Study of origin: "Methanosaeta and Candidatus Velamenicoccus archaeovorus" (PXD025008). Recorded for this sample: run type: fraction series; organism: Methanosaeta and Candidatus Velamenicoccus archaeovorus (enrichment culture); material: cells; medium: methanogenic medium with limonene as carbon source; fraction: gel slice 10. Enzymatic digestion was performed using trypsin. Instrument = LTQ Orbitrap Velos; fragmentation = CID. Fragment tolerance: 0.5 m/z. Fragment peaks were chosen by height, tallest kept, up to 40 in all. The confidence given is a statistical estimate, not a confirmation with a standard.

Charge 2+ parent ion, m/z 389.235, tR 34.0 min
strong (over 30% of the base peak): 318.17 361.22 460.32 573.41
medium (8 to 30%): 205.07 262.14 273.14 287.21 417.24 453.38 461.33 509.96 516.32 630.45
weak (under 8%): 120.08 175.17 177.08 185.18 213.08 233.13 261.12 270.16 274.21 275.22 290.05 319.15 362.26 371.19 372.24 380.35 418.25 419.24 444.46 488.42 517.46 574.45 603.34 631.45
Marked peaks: y(2) +SR (262.14), y(3) +V (361.22), y(4) +V (460.32), y(5) +I (573.41), y(5)++ (287.21), y(6) +G (630.45), b(2) +FG (205.07), b(3) +I (318.17), b(4) +V (417.24), b(5) +V (516.32), b(6) +S (603.34), a(2) (177.08), a(3) (290.05), a(5) (488.42), parent-H2O++ (380.35), y(3) 13C (362.26), b(4) 13C (418.25), y(4) 13C (461.33), b(5) 13C (517.46), y(5) 13C (574.45), y(6) 13C (631.45)
Rank 1: FGIVVSR [99%]
Chemical formula: C36H60N10O9 | Calculated monoisotopic mass: 776.4545 Da | Intensity explained: 80% | Bonds covered: 6 of 6 | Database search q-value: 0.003 | Order not fixed by the main ion series: none